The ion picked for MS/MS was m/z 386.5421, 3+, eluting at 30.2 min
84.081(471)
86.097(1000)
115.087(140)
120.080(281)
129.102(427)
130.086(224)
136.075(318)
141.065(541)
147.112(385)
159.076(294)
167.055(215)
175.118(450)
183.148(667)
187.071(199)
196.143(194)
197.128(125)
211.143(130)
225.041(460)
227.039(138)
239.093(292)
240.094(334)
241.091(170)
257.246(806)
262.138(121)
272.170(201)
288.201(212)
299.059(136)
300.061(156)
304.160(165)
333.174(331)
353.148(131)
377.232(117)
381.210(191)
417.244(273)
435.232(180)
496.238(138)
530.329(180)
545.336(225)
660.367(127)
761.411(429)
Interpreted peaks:
  175.118 y(1)
  304.160 y(2)
  417.244 y(3)
  545.336 y(4)
  660.367 y(5)
  761.411 y(6)
  381.210 y(6)^2
  187.071 b(2)
  159.076 a(2)
  84.081 imm(K-NH3)
  86.097 imm(L/I)
Hits:
#1 ADPITDKIER [99%]
Modifications: none; Theoretical neutral mass: 1156.6088 Da; Precursor mass error: -3.7 ppm; Explained intensity: 33%; Backbone bonds with an ion: 7 of 9; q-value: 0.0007; Source protein: Putative Murein hydrolase EnvC (NITMOv2_3559, A0A0K2GG90); Residues: 25-34; Precursor neutral mass: 1156.604 Da; Order not shown by the fragments: A1-D2, P3-I4

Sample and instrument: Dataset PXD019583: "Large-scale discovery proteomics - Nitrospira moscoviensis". Sample from Nitrospira moscoviensis. Experimental condition: run type: fraction series; strain: M-1; genome: NZ_CP011801.1; material: cells; medium: NOB mineral salts medium with nitrite; setting: membrane bioreactor, steady state; extract: soluble protein fraction, high pH reversed-phase fractionated; fraction: high pH fraction 2. Enzyme: trypsin. Mass spectrometer used: Q Exactive.